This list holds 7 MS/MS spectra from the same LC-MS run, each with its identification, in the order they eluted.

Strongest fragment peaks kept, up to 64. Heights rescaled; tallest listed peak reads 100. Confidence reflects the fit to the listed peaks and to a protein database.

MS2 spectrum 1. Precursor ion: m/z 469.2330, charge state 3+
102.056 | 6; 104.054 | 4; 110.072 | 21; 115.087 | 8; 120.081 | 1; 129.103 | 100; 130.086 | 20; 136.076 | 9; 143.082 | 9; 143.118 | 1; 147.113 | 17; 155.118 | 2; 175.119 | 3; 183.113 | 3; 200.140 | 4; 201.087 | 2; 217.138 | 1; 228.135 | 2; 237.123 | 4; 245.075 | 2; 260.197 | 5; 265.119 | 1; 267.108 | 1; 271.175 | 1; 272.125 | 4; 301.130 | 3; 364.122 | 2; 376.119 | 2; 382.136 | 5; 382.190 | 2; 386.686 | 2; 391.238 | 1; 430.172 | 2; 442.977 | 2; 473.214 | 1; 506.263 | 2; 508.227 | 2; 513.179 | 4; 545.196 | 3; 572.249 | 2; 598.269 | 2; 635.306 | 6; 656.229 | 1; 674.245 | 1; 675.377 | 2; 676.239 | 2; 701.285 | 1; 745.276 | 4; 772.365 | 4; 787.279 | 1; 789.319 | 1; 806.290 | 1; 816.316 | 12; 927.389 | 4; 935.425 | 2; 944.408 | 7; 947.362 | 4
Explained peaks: 102.056 = imm E, 104.054 = imm M, 110.072 = imm H, 129.103 = y1-H2O+, 130.086 = y1-NH3+, 136.076 = imm Y, 147.113 = y1+, 183.113 = b2-NH3+, 200.140 = b2+, 260.197 = y2+, 271.175 = b3+, 272.125 = int. AAE, 364.122 = int. HED-H2O, 376.119 = int. EDM, 382.136 = int. HED, 386.686 = y6++, 391.238 = y3+, 430.172 = int. EYH, 506.263 = y4+, 508.227 = b9++, 513.179 = int. HEDM, 545.196 = int. YHED, 635.306 = y5+, 772.365 = y6+, 935.425 = y7+
Interpretation: AKAAEYHEDMIK, almost certain
Modified residues: none; Theoretical neutral mass: 1404.6708 Da; Error: +4.6 ppm; Explained intensity: 72%; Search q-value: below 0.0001; Source protein: Putative peptidase (ygeY, A0A0B7GUD4); Neutral mass: 1404.677 Da

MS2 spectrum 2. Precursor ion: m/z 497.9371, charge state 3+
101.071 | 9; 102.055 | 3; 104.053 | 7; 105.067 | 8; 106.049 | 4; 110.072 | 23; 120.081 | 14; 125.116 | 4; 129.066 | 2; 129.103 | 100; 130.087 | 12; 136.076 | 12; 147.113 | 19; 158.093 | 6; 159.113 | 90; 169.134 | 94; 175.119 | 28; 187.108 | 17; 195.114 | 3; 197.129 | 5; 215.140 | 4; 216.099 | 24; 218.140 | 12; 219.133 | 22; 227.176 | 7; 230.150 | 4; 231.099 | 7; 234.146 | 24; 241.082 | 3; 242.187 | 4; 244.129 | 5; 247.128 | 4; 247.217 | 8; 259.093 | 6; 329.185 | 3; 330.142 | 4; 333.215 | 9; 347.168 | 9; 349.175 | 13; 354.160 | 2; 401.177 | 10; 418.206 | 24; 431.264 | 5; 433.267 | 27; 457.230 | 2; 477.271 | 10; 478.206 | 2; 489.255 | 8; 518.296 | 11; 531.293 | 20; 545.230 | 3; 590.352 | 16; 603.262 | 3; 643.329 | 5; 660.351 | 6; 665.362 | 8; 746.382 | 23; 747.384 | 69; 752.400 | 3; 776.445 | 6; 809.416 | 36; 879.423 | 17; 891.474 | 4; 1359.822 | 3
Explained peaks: 102.055 = imm E, 129.103 = y1-H2O+, 130.087 = y1-NH3+, 147.113 = y1+, 230.150 = b2+, 234.146 = y2+, 349.175 = y3+, 477.271 = y4+, 590.352 = y5+, 776.445 = y7+, 891.474 = y8+
Interpretation: TKEELDSVLKDSK, highly likely
Modified residues: none; Theoretical neutral mass: 1490.7828 Da; Error: +4.5 ppm; Explained intensity: 22%; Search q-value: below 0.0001; Source protein: Phosphonopyruvate decarboxylase (aepY, A0AAE6M8U1); Neutral mass: 1490.789 Da
Probable second peptide in the scan: SVGSFGGASVK (2+), giving 187.108 = b2+, 244.129 = b3+, 333.215 = y3+, 518.296 = y6+, 665.362 = y7+, 752.400 = y8+, 809.416 = y9+

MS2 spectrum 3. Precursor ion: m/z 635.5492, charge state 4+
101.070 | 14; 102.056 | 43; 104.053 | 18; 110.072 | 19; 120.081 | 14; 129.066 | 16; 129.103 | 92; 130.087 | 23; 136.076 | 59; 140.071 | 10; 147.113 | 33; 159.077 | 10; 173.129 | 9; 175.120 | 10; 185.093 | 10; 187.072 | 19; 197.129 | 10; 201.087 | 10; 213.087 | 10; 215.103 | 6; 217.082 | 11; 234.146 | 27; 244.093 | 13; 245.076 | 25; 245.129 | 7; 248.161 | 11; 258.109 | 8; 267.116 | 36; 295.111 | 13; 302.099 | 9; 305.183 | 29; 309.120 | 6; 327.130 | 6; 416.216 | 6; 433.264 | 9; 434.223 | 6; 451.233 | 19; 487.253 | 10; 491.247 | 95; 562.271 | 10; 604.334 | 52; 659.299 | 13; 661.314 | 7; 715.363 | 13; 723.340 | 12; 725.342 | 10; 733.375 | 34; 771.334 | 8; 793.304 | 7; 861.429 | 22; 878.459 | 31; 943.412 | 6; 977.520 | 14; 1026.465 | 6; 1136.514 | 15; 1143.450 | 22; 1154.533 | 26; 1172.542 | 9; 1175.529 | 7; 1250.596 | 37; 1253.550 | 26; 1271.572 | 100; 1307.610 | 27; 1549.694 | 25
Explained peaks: 102.056 = imm E, 104.053 = imm M, 110.072 = imm H, 120.081 = imm F, 129.103 = y1-H2O+, 130.087 = y1-NH3+, 136.076 = imm Y, 147.113 = y1+, 244.093 = int. GEG, 248.161 = y2+, 258.109 = int. EGA, 302.099 = int. DEG, 305.183 = y3+, 416.216 = y4-H2O+, 434.223 = y4+, 491.247 = y5+, 604.334 = y6+, 659.299 = b11-H2O++, 715.363 = y7-H2O+, 733.375 = y7+, 861.429 = y9+, 1154.533 = b10-H2O+, 1172.542 = b10+, 1549.694 = b13+
Interpretation: MDKPFIHESSYVDEGAEIGEGTK, highly likely
Modified residues: none; Theoretical neutral mass: 2538.1584 Da; Error: +3.6 ppm; Explained intensity: 51%; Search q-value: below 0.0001; Source protein: N-acetyltransferase (wbpD, A0A0B7GTW9); Neutral mass: 2538.168 Da

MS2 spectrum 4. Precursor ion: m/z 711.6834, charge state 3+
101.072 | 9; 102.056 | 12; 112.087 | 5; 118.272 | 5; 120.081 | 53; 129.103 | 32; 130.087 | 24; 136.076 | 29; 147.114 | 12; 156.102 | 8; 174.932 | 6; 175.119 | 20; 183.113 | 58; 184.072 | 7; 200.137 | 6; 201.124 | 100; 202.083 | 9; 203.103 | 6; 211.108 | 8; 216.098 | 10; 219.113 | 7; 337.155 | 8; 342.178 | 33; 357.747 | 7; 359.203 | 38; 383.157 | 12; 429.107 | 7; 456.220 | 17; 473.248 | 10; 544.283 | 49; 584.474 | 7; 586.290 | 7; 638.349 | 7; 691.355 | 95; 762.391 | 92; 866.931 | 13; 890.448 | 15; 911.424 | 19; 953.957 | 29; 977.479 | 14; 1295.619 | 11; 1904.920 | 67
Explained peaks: 101.072 = imm Q, 102.056 = a1+, 112.087 = imm R-NH3, 120.081 = imm F, 175.119 = y1+, 184.072 = int. NS-H2O, 201.124 = a2+, 202.083 = int. NS, 211.108 = b2-H2O+, 216.098 = int. SQ, 219.113 = int. AF, 342.178 = y3-NH3+, 359.203 = y3+, 383.157 = b4-H2O+, 456.220 = y4-NH3+, 473.248 = y4+, 544.283 = y5+, 691.355 = y6+, 762.391 = y7+, 866.931 = y16++, 890.448 = y8+, 911.424 = b9-H2O+, 977.479 = y9+, 1904.920 = y18+
Interpretation: EVGDAVRDSINSQAFANPSR, almost certain
Modified residues: none; Theoretical neutral mass: 2132.0247 Da; Error: +1.7 ppm; Explained intensity: 73%; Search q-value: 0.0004; Neutral mass: 2132.028 Da

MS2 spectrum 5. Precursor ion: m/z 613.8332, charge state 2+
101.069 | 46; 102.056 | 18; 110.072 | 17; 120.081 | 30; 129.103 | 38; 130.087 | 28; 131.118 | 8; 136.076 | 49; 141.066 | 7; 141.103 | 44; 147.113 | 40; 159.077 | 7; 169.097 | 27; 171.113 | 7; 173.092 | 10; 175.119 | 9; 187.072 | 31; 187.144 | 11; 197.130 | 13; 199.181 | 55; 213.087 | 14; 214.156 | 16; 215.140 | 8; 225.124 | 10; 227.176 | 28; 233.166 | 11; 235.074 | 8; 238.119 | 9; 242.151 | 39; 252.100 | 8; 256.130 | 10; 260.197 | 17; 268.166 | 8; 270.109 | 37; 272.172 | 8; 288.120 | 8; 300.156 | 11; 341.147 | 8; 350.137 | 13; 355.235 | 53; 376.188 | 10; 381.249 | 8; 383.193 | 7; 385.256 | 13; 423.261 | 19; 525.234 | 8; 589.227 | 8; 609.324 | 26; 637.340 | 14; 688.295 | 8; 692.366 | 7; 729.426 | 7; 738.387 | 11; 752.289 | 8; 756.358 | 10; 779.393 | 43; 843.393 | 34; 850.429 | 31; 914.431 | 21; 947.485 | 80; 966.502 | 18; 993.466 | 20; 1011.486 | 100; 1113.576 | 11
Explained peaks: 110.072 = imm H, 120.081 = imm F, 175.119 = y1+, 233.166 = a2+, 272.172 = y2+, 376.188 = b3+, 385.256 = y3+, 637.340 = y5+, 738.387 = y6+, 966.502 = y8+, 1113.576 = y9+
Interpretation: IFDLTHDIPR, highly likely
Modified residues: none; Theoretical neutral mass: 1225.6455 Da; Error: +5.2 ppm; Explained intensity: 11%; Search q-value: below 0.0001; Neutral mass: 1225.652 Da
Probable second peptide in the scan: ILQLGETAPASM(ox)GEYLK (3+), giving 147.113 = y1+, 227.176 = b2+, 260.197 = y2+, 355.235 = b3+, 423.261 = y3+, 609.324 = y5+, 756.358 = y6+, 843.393 = y7+, 914.431 = y8+, 1011.486 = y9+

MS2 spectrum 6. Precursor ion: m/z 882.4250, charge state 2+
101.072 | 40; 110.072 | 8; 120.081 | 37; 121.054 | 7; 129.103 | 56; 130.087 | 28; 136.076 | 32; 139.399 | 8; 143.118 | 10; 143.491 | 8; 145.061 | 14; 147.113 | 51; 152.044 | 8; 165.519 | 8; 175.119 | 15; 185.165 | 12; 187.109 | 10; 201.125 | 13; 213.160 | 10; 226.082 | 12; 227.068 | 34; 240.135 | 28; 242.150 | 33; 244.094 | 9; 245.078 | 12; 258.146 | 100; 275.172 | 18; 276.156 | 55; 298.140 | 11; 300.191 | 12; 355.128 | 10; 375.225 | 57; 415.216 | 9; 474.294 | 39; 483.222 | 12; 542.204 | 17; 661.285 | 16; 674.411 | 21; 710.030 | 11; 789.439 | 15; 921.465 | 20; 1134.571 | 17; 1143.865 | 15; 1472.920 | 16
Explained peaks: 101.072 = imm Q, 129.103 = y1-H2O+, 130.087 = y1-NH3+, 145.061 = b2+, 147.113 = y1+, 185.165 = int. LV-CO, 201.125 = int. SL, 213.160 = int. LV, 227.068 = int. DE-H2O, 240.135 = b3-H2O+, 242.150 = int. LQ, 244.094 = int. QD, 245.078 = int. DE, 258.146 = b3+, 276.156 = y2+, 300.191 = int. SLV, 375.225 = y3+, 474.294 = y4+, 483.222 = b5-H2O+, 674.411 = y6+, 789.439 = y7+, 1134.571 = y10+
Interpretation: SGLQDEDVMDSLVVEK, almost certain
Modified residues: none; Theoretical neutral mass: 1762.8295 Da; Error: +3.4 ppm; Explained intensity: 69%; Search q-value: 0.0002; Source protein: GTPase Der (der, A0A0B7GW83); Neutral mass: 1762.835 Da

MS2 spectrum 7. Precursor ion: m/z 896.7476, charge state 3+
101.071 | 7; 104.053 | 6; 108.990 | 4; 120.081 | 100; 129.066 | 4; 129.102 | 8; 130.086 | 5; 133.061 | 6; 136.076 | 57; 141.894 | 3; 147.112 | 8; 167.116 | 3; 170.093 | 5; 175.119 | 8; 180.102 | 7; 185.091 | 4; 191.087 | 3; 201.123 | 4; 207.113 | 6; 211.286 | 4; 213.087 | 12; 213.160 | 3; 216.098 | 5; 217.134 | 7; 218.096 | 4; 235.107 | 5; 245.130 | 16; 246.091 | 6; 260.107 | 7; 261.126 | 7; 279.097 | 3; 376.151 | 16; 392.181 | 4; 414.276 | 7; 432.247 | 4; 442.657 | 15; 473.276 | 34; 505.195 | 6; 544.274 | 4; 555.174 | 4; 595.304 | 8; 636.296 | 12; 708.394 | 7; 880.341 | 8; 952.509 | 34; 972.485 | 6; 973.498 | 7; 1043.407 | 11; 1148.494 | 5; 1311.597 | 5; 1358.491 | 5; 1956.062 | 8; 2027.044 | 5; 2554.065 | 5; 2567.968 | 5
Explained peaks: 101.071 = imm Q, 104.053 = imm M, 120.081 = imm F, 129.102 = y1-H2O+, 130.086 = y1-NH3+, 136.076 = imm Y, 147.112 = y1+, 185.091 = int. PD-CO, 213.087 = int. PD, 216.098 = int. SQ, 217.134 = int. PF-CO, 245.130 = int. PF, 261.126 = b2+, 279.097 = int. DY, 376.151 = b3+, 392.181 = int. DYL, 432.247 = y4+, 505.195 = b4+, 555.174 = int. M(ox)DEY, 595.304 = y5+, 636.296 = int. PDYLF, 708.394 = y6+, 880.341 = b7+, 952.509 = y8+, 1043.407 = b8+
Interpretation: LM(ox)DEYPDYLFMSSQPFLYDAVK, highly likely
Modified residues: oxidation on M2; Theoretical neutral mass: 2687.2175 Da; Error: +1.3 ppm; Explained intensity: 65%; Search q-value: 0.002; Neutral mass: 2687.221 Da

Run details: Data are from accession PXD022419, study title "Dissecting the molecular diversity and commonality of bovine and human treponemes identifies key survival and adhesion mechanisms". Proteolytic enzyme: trypsin. The peptides were measured on Q Exactive.